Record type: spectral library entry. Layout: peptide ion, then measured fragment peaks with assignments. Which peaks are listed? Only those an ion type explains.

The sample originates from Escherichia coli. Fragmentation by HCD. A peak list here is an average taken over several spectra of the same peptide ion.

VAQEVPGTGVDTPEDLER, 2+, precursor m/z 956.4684
171.116;4 [b2]
175.122;3 [y1]
200.106;7 [internal-AQ]
258.113;14 [internal-QE]
299.176;17 [b3]
329.151;11 [internal-AQE]
357.182;9 [internal-QEV]
399.230;2 [y3-H2O]
400.226;7 [y3-NH3]
411.193;2 [b4-NH3]
417.245;10 [y3]
428.214;35 [b4]
499.287;7 [a5]
527.285;8 [b5]
532.275;3 [y4]
693.330;15 [y13++]
758.369;6 [y6]
859.415;18 [y7]
974.434;7 [y8]
1130.533;6 [y10]
1288.588;4 [y12]
1367.638;4 [y13-H2O]
1385.654;100 [y13]
ID confidence: high

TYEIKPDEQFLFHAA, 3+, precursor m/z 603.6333
101.071;9 [Q immonium]
102.055;2 [E immonium]
110.071;27 [H immonium]
120.081;15 [F immonium]
136.075;19 [Y immonium]
161.092;1 [y2]
209.103;5 [internal-HA]
213.086;2 [internal-PD]
237.123;100 [a2]
242.186;4 [internal-IK]
257.138;2 [internal-FH-CO]
265.118;17 [b2]
285.132;6 [internal-FH]
293.112;6 [internal-YE]
298.150;15 [y3]
342.128;3 [internal-PDE]
356.167;2 [internal-FHA]
394.160;4 [b3]
398.217;3 [internal-LFH]
445.218;6 [y4]
469.257;2 [internal-LFHA]
470.180;3 [internal-PDEQ]
558.302;5 [y5]
587.778;3 [y10++]
588.271;2 [y10++ isotope]
651.826;4 [y11++]
705.370;4 [y6]
730.338;2 [internal-PDEQFL]
763.884;3 [y13-H2O++]
772.892;2 [y13++]
1157.531;1 [y10-NH3]
1174.550;12 [y10]
ID confidence: high